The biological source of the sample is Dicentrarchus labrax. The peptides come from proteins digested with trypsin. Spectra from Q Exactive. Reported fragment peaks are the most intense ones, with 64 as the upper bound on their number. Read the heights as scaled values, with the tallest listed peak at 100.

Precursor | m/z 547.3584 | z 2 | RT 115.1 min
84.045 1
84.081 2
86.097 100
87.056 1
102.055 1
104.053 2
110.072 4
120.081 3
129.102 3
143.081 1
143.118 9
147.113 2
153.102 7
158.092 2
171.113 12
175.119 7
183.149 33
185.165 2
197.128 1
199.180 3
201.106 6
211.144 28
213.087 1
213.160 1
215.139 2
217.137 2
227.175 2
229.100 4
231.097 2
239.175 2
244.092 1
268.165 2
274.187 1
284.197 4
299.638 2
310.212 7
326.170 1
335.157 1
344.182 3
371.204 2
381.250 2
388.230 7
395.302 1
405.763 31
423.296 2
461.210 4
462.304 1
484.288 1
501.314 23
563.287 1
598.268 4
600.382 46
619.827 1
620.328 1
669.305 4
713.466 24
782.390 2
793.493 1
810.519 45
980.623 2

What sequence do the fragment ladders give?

The 2+ precursor at m/z 547.3584 corresponds to a neutral mass of 1092.702 Da.

y series, read from the C-terminus, starting from water plus a proton (19.018):
y1 175.119: +156.101 = R
y2 274.187: +99.068 = V
y3 388.230: +114.043 = N
y4 501.314: +113.084 = L/I
y5 600.382: +99.068 = V
y6 713.466: +113.084 = L/I
y7 810.519: +97.053 = P
y9 980.623: +170.104 = perhaps A + V, or G + L/I (order unknown)
From the last y ion to the whole peptide (MH+): 113.09 = L/I

b ladder, starting at 1.007 for a proton, read from the N-terminus:
b2 171.113: +170.106 = perhaps A + V, or G + L/I (order unknown)
b3 284.197: +113.084 = L/I
b4 381.250: +97.053 = P

Joining the ladders at b 171.113 and y 980.623: 57.02 = G

The matched peptide is LGLPLVLNVR, calculated mass 1092.702 Da. The ladders do not distinguish L from I.

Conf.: near certain
Interpreted peaks: 86.097: Imm-L/I, 600.382: y5, 810.519: y7, 183.149: int. LP-CO, 405.763: y7(2+), 211.144: int. LP, 713.466: y6, 501.314: y4, 171.113: b2, 143.118: a2, 175.119: y1, 388.230: y3, 153.102: b2-H2O, 310.212: int. PLV, 284.197: b3, 268.165: int. GLP, 371.204: y3-NH3, 980.623: y9, 381.250: b4, 185.165: int. LV-CO, 423.296: int. LPLV, 158.092: y1-NH3, 274.187: y2, 793.493: y7-NH3, 213.160: int. LV, 87.056: Imm-N, 484.288: y4-NH3, 462.304: y8(2+)